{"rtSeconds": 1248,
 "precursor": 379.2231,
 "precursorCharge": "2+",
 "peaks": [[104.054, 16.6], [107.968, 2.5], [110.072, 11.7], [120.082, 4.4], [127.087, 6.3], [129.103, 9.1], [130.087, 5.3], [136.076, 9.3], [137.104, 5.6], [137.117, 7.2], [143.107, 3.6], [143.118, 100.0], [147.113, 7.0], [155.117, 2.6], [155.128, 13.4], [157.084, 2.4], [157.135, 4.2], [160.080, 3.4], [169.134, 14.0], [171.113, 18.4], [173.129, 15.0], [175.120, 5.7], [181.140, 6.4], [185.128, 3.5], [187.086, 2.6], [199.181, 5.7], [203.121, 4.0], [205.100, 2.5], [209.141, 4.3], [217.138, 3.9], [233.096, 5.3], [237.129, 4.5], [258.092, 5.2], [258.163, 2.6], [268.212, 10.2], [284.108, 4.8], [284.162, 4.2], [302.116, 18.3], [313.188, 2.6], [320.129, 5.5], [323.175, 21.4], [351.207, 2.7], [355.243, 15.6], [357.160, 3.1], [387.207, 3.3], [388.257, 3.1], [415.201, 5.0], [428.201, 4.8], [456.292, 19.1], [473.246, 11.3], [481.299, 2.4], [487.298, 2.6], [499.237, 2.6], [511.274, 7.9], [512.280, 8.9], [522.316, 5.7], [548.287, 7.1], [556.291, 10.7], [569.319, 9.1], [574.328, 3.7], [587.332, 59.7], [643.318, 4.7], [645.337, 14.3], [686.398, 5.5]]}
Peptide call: AVMTSIK[Label:13C(6)15N(2)]
Assignment confidence: secure
Close rivals: none
PTMs: a heavy SILAC label on K7
Calculated mass: 756.4295 Da
Taxon: Homo sapiens
Observed mass: 756.432 Da
Interpreted peaks: 104.054 is M immonium, 137.117 is y1-H2O, 143.118 is a2, 155.128 is y1, 171.113 is b2, 205.100 is internal MT-CO, 233.096 is internal MT, 268.212 is y2, 302.116 is internal MTS-H2O, 320.129 is internal MTS, 355.243 is y3, 456.292 is y4, 569.319 is y5-H2O, 587.332 is y5, 686.398 is y6

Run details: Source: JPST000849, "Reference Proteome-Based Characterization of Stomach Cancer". The sample was obtained from Homo sapiens. Sample conditions: strain: MKN-74; material: cells; health: stomach cancer; fraction: fraction 7. The enzyme used for digestion was trypsin. Instrument: Q Exactive (fragmentation by HCD).